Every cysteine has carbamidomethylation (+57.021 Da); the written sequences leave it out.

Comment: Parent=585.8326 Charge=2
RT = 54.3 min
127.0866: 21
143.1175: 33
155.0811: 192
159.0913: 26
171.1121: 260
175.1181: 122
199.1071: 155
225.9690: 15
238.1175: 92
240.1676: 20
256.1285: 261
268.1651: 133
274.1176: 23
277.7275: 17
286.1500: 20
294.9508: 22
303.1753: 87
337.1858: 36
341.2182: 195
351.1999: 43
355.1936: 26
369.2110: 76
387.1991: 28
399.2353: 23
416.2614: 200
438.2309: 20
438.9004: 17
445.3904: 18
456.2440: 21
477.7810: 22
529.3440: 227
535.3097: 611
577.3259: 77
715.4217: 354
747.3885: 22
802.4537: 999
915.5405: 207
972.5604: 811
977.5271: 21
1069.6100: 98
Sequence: TPGLSWLLQR
Assignment confidence: near certain, 99%
PTMs: none
Formula: C54H87N15O14
Theoretical neutral mass: 1169.6557 Da
Mass error: -4.3 ppm
Protein: Zinc transporter ZIP4 (SLC39A4, Q6P5W5)
Protein positions: 137-146
Species: Homo sapiens
Measured neutral mass: 1169.651 Da
Order not fixed by the main ion series: none
Annotation: {"127.0866": "int PG-CO", "155.0811": "int PG", "159.0913": "imm(W)", "171.1121": "a2", "175.1181": "y1", "199.1071": "b2", "238.1175": "b3-H2O", "256.1285": "b3", "268.1651": "int PGL", "274.1176": "int SW", "286.1500": "y2-NH3", "303.1753": "y2", "341.2182": "a4", "351.1999": "b4-H2O", "355.1936": "int PGLS", "369.2110": "b4", "387.1991": "int LSW", "399.2353": "y3-NH3", "416.2614": "y3", "438.2309": "b5-H2O", "456.2440": "b5", "477.7810": "y8-H2O++", "529.3440": "y4", "535.3097": "y9++", "577.3259": "p-NH3++", "715.4217": "y5", "802.4537": "y6", "915.5405": "y7", "972.5604": "y8", "1069.6100": "y9"}

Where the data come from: The sample was taken from Homo sapiens. Acquired with HCD fragmentation.